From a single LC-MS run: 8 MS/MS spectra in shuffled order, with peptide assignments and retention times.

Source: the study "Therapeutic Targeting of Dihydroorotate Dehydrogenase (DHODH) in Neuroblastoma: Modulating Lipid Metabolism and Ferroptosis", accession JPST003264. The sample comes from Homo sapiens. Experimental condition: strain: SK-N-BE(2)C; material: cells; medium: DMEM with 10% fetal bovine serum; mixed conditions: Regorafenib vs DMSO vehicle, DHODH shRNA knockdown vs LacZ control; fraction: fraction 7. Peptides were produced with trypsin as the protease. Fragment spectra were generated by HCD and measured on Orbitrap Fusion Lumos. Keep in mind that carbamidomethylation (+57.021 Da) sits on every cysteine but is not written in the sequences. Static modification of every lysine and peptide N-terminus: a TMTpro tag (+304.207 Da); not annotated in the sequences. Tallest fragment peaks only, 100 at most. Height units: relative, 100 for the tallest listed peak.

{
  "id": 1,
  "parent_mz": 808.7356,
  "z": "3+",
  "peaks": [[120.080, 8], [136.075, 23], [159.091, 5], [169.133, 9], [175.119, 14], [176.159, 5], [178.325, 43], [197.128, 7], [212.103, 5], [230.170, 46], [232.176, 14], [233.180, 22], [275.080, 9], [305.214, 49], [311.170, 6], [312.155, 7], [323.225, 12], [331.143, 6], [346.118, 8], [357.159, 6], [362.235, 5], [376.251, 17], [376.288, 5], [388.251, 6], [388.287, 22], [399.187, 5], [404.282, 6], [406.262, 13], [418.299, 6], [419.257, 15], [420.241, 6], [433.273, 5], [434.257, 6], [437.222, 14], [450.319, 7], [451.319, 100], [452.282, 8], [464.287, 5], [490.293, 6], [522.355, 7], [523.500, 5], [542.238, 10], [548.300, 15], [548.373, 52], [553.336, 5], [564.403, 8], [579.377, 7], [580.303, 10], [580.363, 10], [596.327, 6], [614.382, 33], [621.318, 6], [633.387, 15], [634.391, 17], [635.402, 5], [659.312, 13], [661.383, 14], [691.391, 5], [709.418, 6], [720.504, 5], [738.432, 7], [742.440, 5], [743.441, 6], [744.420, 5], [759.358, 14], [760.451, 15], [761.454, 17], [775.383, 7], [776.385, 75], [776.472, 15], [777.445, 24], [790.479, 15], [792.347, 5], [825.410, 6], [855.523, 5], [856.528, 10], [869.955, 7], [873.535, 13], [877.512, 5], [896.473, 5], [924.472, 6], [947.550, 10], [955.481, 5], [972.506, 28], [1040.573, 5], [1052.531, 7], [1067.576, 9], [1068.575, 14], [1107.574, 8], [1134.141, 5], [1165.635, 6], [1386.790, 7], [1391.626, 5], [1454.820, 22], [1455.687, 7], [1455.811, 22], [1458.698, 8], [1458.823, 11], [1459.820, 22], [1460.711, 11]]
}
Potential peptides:
* NANGDPVCNACGLYYK [confident]
Fragment matches: y1 at 451.319 | y2 at 614.382 | y3 at 777.445 | y5 at 947.550 | y6 at 1107.574 | b1 at 419.257 | b2 at 490.293 | b5 at 776.385 | b7 at 972.506 | b5-NH3 at 759.358 | b7-NH3 at 955.481 | DPV internal at 312.155 | CGL internal at 331.143 | CNA internal at 346.118 | PVC internal at 357.159 | PVCNA internal at 542.238 | imm. Y at 136.075 | tag ion at 305.214
tR = 50.5 min

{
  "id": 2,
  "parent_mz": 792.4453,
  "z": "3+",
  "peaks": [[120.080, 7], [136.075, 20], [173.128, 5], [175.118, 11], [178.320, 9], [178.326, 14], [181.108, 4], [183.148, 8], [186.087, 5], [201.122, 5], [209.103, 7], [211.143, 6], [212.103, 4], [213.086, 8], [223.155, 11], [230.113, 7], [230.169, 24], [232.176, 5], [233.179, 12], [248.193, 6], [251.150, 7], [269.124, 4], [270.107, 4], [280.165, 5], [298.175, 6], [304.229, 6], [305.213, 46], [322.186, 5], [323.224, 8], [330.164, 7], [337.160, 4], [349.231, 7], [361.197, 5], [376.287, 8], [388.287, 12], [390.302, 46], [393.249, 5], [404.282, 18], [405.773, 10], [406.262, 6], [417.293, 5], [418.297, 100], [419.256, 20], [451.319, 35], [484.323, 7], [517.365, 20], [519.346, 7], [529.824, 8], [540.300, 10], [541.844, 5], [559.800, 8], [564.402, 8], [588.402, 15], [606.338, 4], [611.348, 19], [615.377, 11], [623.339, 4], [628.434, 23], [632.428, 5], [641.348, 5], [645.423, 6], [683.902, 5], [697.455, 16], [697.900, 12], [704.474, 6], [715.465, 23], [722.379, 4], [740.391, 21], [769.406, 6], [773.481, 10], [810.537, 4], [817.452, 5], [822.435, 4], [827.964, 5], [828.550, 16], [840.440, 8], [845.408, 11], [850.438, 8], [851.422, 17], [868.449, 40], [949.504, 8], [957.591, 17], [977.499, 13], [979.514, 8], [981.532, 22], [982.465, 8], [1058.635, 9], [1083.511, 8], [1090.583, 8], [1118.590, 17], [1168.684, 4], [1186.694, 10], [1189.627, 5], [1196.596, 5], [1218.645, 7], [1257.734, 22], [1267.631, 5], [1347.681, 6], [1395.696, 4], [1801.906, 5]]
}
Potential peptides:
* IPISLETQAHIQECK [confident]
Fragment matches: y1 at 451.319 | y2 at 611.348 | y3 at 740.391 | y4 at 868.449 | y5 at 981.532 | y6 at 1118.590 | y6++ at 559.800 | y7 at 1189.627 | y14++ at 979.514 | b1 at 418.297 | b3 at 628.434 | b4 at 715.465 | b5 at 828.550 | b6 at 957.591 | b7 at 1058.635 | b8 at 1186.694 | b9 at 1257.734 | b10++ at 697.900 | y3-H2O at 722.379 | y4-H2O at 850.438 | y4-NH3 at 851.422 | b4-H2O at 697.455 | b5-H2O at 810.537 | b8-H2O at 1168.684 | a1 at 390.302 | IS-CO internal at 173.128 | AH-CO internal at 181.108 | PI-CO internal at 183.148 | IS internal at 201.122 | AH internal at 209.103 | PI internal at 211.143 | TQ-H2O internal at 212.103 | HI-CO internal at 223.155 | TQ internal at 230.113 | HI internal at 251.150 | PIS-H2O internal at 280.165 | PIS internal at 298.175 | AHI internal at 322.186 | SLE internal at 330.164 | QAH internal at 337.160 | PISLE internal at 540.300 | PISLET internal at 641.348 | tag ion at 305.213
tR = 52.2 min

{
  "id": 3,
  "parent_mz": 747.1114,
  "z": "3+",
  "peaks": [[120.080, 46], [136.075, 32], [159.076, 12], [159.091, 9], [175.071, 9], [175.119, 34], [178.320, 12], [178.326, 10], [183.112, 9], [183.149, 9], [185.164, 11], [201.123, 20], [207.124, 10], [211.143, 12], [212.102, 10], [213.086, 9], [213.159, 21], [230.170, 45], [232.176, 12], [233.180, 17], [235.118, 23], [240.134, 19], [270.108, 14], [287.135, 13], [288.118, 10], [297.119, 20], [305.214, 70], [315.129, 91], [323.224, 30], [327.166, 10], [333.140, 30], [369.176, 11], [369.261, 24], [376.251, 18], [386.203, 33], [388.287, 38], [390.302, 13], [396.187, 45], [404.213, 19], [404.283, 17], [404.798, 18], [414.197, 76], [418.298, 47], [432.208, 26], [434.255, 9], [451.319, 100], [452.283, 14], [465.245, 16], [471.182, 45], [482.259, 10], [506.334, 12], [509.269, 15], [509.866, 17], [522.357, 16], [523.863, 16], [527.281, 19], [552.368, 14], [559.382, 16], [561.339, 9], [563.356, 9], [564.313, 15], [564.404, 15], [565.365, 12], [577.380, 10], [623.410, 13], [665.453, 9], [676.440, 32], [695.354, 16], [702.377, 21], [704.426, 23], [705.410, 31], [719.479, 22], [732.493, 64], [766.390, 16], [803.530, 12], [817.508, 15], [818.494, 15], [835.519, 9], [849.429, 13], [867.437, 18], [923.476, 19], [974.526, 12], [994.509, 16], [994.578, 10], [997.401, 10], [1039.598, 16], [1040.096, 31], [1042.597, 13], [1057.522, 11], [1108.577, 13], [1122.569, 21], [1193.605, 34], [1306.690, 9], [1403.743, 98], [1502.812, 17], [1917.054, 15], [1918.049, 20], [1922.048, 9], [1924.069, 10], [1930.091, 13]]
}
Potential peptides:
* KVPLAQAGCLFTGIR [confident]
Fragment matches: y1 at 175.119 | y8 at 923.476 | y9 at 994.509 | y10 at 1122.569 | y11 at 1193.605 | y12 at 1306.690 | y13 at 1403.743 | y13++ at 702.377 | y14 at 1502.812 | b1++ at 369.261 | b4++ at 523.863 | b5++ at 559.382 | b6++ at 623.410 | y7-NH3 at 849.429 | imm. F at 120.080 | tag ion at 305.214
tR = 57.4 min

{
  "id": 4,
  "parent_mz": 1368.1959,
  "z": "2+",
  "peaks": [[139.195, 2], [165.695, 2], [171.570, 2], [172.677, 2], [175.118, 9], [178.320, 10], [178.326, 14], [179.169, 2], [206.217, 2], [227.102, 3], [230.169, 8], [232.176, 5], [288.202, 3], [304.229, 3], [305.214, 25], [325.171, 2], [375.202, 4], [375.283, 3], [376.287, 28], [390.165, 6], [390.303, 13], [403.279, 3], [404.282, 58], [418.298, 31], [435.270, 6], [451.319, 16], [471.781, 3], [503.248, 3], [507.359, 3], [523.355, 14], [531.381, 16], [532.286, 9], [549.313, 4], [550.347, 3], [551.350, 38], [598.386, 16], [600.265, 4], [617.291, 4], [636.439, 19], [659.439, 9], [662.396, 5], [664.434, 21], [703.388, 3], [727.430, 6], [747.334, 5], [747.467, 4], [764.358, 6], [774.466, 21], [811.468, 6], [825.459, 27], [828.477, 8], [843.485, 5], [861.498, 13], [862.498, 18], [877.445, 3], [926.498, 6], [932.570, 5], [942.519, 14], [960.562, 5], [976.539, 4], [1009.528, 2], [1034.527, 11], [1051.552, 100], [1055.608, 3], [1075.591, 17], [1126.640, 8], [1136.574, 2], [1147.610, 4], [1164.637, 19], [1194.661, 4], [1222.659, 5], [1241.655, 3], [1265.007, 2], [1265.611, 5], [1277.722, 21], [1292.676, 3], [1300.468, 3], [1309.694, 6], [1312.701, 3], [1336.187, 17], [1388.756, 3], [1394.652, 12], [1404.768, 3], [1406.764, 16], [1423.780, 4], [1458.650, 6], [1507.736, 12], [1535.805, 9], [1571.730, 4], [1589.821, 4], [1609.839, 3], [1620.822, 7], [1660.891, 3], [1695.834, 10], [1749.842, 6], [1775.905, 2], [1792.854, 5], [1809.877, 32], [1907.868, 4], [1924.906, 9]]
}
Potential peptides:
* VFIM[+15.9949]DNCEELIPEYLNFIR [fairly confident]
Fragment matches: y1 at 175.118 | y2 at 288.202 | y3 at 435.270 | y4 at 549.313 | y5 at 662.396 | y6 at 825.459 | y8 at 1051.552 | y9 at 1164.637 | y10 at 1277.722 | y11 at 1406.764 | y12 at 1535.805 | y13 at 1695.834 | y14 at 1809.877 | y15 at 1924.906 | b1 at 404.282 | b2 at 551.350 | b3 at 664.434 | b4 at 811.468 | b5 at 926.498 | b9 at 1458.650 | b10 at 1571.730 | y4-NH3 at 532.286 | y8-NH3 at 1034.527 | y9-NH3 at 1147.610 | y11-H2O at 1388.756 | y14-NH3 at 1792.854 | y15-NH3 at 1907.868 | b4-CH4SO at 747.467 | b5-CH4SO at 862.498 | b6-CH4SO at 976.539 | b7-CH4SO at 1136.574 | b8-CH4SO at 1265.611 | b9-CH4SO at 1394.652 | b10-CH4SO at 1507.736 | b11-CH4SO at 1620.822 | a1 at 376.287 | a2 at 523.355 | a3 at 636.439 | precursor-CH4SO++ at 1336.187 | PE internal at 227.102 | LNF internal at 375.202 | PEY internal at 390.165 | IPEY internal at 503.248 | PEYLN internal at 617.291 | PEYLNF internal at 764.358 | tag ion at 305.214
tR = 65.9 min

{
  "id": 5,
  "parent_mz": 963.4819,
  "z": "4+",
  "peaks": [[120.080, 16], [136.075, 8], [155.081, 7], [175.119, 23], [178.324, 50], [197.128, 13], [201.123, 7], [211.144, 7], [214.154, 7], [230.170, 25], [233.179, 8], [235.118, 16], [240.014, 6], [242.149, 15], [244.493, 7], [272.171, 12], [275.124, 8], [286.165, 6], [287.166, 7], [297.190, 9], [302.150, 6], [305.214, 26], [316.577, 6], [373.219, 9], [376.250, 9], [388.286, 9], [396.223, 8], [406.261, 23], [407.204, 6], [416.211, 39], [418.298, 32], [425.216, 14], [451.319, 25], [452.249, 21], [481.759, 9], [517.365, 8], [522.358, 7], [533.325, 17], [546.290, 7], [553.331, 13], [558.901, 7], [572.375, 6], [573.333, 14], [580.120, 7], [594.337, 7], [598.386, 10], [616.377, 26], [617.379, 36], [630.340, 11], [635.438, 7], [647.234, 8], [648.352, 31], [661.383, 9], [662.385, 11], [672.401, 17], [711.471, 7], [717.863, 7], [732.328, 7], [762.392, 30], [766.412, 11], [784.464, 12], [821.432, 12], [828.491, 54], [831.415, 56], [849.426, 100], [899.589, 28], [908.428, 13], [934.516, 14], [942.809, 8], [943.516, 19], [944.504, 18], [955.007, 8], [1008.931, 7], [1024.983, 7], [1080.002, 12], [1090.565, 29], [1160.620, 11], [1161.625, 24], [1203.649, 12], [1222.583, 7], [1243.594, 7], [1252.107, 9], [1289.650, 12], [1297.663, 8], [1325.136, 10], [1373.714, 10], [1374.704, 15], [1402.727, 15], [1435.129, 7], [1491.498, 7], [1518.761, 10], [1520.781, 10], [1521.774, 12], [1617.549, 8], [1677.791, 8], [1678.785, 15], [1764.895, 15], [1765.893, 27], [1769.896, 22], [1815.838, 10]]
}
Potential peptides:
* LDDNSIQLFGPGIQPHHCDLTNMDGVVTVTPR [confident]
Fragment matches: y1 at 175.119 | y2 at 272.171 | y3 at 373.219 | y5 at 573.333 | y5++ at 287.166 | y6 at 672.401 | y8 at 828.491 | y9 at 943.516 | y12 at 1289.650 | y13 at 1402.727 | y15 at 1677.791 | y18++ at 1024.983 | y22++ at 1222.583 | b1 at 418.298 | b2 at 533.325 | b3 at 648.352 | b4 at 762.392 | b5 at 849.426 | b7 at 1090.565 | b8 at 1203.649 | y19-H2O++ at 1080.002 | b3-H2O at 630.340 | b5-H2O at 831.415 | b6-H2O at 944.504 | a5 at 821.432 | FGP internal at 302.150 | PGIQ internal at 396.223 | PHHCD internal at 647.234 | imm. F at 120.080 | tag ion at 305.214 | y15 isotope at 1678.785
tR = 61.2 min

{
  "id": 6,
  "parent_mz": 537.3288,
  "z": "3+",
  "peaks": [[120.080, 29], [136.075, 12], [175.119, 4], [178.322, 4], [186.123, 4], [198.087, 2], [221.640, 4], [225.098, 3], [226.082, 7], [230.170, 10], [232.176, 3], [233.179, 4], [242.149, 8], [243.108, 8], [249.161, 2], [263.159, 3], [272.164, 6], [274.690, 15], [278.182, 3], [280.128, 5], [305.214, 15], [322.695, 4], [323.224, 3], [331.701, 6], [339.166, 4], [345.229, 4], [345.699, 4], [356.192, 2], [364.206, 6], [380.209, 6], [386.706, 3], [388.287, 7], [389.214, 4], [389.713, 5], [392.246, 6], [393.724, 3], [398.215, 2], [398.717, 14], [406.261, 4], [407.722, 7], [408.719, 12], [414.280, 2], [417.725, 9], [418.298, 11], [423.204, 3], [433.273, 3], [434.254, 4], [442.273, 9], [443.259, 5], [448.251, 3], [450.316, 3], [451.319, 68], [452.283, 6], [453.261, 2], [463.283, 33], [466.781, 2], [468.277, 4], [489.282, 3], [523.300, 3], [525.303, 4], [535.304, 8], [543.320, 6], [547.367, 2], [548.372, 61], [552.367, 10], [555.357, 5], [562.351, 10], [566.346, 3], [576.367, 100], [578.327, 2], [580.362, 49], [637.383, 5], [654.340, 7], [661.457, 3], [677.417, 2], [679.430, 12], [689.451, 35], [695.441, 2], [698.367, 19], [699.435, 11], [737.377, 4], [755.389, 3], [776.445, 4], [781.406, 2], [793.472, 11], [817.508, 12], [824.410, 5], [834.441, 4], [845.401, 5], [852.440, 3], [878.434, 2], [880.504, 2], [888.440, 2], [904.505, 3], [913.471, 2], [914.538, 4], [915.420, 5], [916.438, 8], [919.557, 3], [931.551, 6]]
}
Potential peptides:
* SAIIQNVEK [confident]
Fragment matches: y1 at 451.319 | y2 at 580.362 | y3 at 679.430 | y4 at 793.472 | b1 at 392.246 | b2 at 463.283 | b3 at 576.367 | b4 at 689.451 | b5 at 817.508 | b6 at 931.551 | y2-H2O at 562.351 | y4-NH3 at 776.445 | y5-NH3 at 904.505 | a3 at 548.372 | a4 at 661.457 | IQ internal at 242.149 | QN internal at 243.108 | IQN internal at 356.192 | tag ion at 305.214
tR = 47.2 min

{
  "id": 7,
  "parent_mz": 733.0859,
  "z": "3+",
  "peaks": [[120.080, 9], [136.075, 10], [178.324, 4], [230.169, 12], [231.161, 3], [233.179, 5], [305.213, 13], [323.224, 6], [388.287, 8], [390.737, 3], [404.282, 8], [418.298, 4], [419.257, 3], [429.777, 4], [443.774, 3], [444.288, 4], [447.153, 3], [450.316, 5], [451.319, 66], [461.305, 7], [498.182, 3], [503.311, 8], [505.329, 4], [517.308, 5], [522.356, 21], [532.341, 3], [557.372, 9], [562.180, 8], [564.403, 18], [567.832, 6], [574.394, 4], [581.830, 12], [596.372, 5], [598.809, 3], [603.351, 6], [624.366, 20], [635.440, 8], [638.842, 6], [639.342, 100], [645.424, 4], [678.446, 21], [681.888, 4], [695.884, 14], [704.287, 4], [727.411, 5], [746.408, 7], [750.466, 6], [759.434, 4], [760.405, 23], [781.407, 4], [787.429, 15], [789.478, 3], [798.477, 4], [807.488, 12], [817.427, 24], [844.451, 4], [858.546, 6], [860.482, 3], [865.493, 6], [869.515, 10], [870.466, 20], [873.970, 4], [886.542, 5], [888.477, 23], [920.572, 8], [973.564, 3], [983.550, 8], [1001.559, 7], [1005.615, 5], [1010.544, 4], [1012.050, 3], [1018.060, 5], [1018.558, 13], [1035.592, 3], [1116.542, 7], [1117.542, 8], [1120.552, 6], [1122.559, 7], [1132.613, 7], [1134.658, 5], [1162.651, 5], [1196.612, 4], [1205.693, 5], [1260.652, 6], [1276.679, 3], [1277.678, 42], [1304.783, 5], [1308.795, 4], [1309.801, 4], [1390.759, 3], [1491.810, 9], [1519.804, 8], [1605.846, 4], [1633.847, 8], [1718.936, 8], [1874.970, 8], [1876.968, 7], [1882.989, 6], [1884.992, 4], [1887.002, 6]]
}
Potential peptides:
* RIPSGAFEDLENLK [confident]
Fragment matches: y1 at 451.319 | y2 at 564.403 | y3 at 678.446 | y4 at 807.488 | y5 at 920.572 | y6 at 1035.592 | b1++ at 231.161 | b2 at 574.394 | b6 at 886.542 | b6++ at 443.774 | b7++ at 517.308 | b8 at 1162.651 | b8++ at 581.830 | b9 at 1277.678 | b9++ at 639.342 | b10 at 1390.759 | b10++ at 695.884 | b11 at 1519.804 | b11++ at 760.405 | b12 at 1633.847 | b12++ at 817.427 | b13++ at 873.970 | y4-H2O at 789.478 | y12-H2O at 1605.846 | y13-H2O at 1718.936 | b2-NH3 at 557.372 | b5-NH3 at 798.477 | b6-NH3 at 869.515 | b9-NH3 at 1260.652 | a6 at 858.546 | a8 at 1134.658 | a11 at 1491.810 | precursor-NH3+++ at 727.411 | imm. F at 120.080 | tag ion at 305.213
tR = 57.1 min

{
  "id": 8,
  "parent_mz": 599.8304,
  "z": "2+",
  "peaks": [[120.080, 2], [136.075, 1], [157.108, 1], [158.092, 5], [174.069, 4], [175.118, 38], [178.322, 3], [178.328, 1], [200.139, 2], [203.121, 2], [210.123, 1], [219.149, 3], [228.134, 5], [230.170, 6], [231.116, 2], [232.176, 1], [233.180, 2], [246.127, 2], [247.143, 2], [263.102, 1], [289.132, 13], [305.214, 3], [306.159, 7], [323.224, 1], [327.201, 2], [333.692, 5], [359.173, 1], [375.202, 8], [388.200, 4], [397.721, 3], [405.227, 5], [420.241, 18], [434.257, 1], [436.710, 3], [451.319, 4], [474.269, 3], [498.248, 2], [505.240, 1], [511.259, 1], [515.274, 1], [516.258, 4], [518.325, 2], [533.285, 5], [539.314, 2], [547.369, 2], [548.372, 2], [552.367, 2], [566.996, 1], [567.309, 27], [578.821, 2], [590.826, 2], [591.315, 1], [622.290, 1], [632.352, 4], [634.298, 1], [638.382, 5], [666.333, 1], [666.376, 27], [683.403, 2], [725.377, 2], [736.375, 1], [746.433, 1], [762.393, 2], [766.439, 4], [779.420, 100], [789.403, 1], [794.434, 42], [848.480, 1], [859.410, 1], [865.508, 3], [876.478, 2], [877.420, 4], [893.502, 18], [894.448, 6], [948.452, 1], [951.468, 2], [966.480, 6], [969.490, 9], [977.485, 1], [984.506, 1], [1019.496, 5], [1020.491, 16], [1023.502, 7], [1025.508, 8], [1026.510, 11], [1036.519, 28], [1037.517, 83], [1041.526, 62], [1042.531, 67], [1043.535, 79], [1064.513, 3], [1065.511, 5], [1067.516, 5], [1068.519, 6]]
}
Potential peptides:
* DFVQVMR [confident]
Fragment matches: y1 at 175.118 | y2 at 306.159 | y3 at 405.227 | y4 at 533.285 | y5 at 632.352 | y6 at 779.420 | b1 at 420.241 | b2 at 567.309 | b3 at 666.376 | b4 at 794.434 | b5 at 893.502 | y1-H2O at 157.108 | y1-NH3 at 158.092 | y2-NH3 at 289.132 | y3-NH3 at 388.200 | y4-H2O at 515.274 | y4-NH3 at 516.258 | y6-NH3 at 762.393 | b5-NH3 at 876.478 | a2 at 539.314 | a3 at 638.382 | a4 at 766.439 | a5 at 865.508 | precursor-H2O++ at 590.826 | precursor-NH3++ at 591.315 | VQV internal at 327.201 | QVM internal at 359.173 | FVQ internal at 375.202 | FVQV internal at 474.269 | imm. F at 120.080 | tag ion at 305.214
tR = 48.5 min